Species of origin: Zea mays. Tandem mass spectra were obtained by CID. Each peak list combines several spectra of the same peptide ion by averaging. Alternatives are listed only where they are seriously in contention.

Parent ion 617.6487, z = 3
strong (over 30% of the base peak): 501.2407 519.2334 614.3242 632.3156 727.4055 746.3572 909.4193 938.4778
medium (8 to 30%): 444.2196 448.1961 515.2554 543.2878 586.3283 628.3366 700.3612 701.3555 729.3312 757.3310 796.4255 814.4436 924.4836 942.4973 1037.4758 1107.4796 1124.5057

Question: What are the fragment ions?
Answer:
y4: 448.1961
y5: 519.2334
y6: 632.3156
y7: 746.3572
y8: 909.4193
y9: 1037.4758
y10: 1124.5057
b4: 444.2196
b5: 501.2407
b6: 614.3242
b7: 727.4055
b8: 814.4436
b9: 942.4973
y7-NH3: 729.3312
y10-NH3: 1107.4796
b8-H2O: 796.4255
b9-H2O: 924.4836
a6: 586.3283

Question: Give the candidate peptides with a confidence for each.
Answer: IAVC(+57.02)GLISQYNLADGEK [confident]